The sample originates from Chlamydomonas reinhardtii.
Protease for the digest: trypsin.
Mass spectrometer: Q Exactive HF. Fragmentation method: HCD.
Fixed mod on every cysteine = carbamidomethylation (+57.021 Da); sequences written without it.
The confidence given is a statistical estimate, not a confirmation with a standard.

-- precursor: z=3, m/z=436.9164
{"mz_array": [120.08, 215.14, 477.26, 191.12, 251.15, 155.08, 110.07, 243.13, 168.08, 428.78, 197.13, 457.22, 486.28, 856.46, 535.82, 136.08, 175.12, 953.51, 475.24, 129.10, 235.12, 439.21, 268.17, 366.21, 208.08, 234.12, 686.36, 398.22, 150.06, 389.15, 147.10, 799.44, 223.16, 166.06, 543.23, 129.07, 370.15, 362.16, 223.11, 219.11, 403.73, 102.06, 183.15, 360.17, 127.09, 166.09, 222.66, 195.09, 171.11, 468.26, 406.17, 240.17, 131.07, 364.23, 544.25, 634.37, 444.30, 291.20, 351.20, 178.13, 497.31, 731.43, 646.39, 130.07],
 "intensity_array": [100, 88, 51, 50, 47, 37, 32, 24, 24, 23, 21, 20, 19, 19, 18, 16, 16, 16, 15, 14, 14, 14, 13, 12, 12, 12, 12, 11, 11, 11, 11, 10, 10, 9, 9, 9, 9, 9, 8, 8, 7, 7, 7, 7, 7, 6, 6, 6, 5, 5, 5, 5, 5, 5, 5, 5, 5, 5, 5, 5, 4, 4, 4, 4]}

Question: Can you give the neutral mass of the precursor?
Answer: 1307.727 Da, from (m/z − 1.00728) × 3.

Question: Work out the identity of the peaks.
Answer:
  166.09 y1
  223.11 y2
  360.17 y3
  457.22 y4
  686.36 y6
  799.44 y7
  856.46 y8
  953.51 y9
  477.26 y9^2
  243.13 b2
  439.21 y4-H2O
  468.26 y9-H2O^2
  215.14 a2
  127.09 int PG-CO
  155.08 int PG
  171.11 int GL
  195.09 int HG
  235.12 int PH
  268.17 int IPG
  497.31 int PGLTK
  102.06 immonium E
  110.07 immonium H
  120.08 immonium F

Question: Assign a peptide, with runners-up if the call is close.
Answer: IEIPGLTKPHGF (confidence 99%)